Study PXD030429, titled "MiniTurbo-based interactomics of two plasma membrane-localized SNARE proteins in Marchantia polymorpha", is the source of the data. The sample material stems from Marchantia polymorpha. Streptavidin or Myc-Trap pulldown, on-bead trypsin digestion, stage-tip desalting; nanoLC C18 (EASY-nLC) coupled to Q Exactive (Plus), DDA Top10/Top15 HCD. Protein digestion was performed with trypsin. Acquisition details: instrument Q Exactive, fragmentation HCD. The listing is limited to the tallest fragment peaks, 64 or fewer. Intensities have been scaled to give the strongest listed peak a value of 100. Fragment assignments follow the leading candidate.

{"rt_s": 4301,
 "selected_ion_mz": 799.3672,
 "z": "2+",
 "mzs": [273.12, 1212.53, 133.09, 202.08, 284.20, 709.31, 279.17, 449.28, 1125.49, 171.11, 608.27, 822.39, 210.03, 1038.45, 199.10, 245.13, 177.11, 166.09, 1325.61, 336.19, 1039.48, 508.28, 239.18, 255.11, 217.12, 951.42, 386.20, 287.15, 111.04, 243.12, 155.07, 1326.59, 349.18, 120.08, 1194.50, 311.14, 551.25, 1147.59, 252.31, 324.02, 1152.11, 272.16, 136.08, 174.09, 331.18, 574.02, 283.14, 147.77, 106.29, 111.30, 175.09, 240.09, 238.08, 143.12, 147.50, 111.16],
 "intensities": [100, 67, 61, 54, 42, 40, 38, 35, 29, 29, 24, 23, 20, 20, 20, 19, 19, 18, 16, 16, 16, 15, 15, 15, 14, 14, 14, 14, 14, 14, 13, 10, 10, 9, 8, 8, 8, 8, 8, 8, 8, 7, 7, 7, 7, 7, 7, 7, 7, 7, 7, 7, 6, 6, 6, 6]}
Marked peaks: 349.18 is y3 | 551.25 is y5 | 608.27 is y6 | 709.31 is y7 | 822.39 is y8 | 951.42 is y9 | 1038.45 is y10 | 1125.49 is y11 | 1212.53 is y12 | 1325.61 is y13 | 202.08 is b2 | 273.12 is b3 | 386.20 is b4 | 331.18 is y3-18 | 1194.50 is y12-18 | 255.11 is b3-18 | 174.09 is a2 | 245.13 is a3
Best match: NSALSSSEITGSDSSR (prob. 99%)
PTMs: none
Formula: C61H104N20O30
Theoretical neutral mass: 1596.7227 Da
Precursor error: -1.8 ppm
Bonds covered: 11 of 15
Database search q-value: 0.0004
Source protein: Uncharacterized protein (AXG93_3384s1030, A0A176WEW8)
Location: 323-338
Species: Marchantia polymorpha
Neutral mass: 1596.720 Da
Residues the ladder does not order: N1-S2, S12-D13, S14-R16